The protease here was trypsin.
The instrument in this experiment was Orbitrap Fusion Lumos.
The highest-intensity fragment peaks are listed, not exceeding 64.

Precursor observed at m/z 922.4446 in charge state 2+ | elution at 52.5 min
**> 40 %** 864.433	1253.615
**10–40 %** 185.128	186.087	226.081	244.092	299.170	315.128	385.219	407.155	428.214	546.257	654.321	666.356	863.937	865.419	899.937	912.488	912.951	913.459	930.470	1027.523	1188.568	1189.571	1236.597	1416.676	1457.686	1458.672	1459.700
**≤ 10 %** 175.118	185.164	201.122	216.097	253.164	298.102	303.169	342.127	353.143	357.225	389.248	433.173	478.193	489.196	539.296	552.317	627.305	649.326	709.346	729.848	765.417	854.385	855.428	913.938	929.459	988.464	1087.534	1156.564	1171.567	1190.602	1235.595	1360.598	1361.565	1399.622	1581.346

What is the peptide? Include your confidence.
IANEYPEDFVNYNKK
Posterior probability: 99%

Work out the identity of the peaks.
185.128 b2 | 299.170 b3 | 315.128 int. ANE | 342.127 int. PED | 389.248 y3 | 407.155 int. NEY | 428.214 b4 | 478.193 int. ANEY | 489.196 int. PEDF | 552.317 y4 | 627.305 y10^2 | 649.326 y5-NH3 | 666.356 y5 | 765.417 y6 | 912.488 y7 | 913.938 parent-NH3^2 | 1027.523 y8 | 1156.564 y9 | 1235.595 y10-H2O | 1236.597 y10-NH3 | 1253.615 y10 | 1416.676 y11

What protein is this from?
Inactive phospholipase C-like protein 1 (PLCL1, Q15111), residues 623 to 637.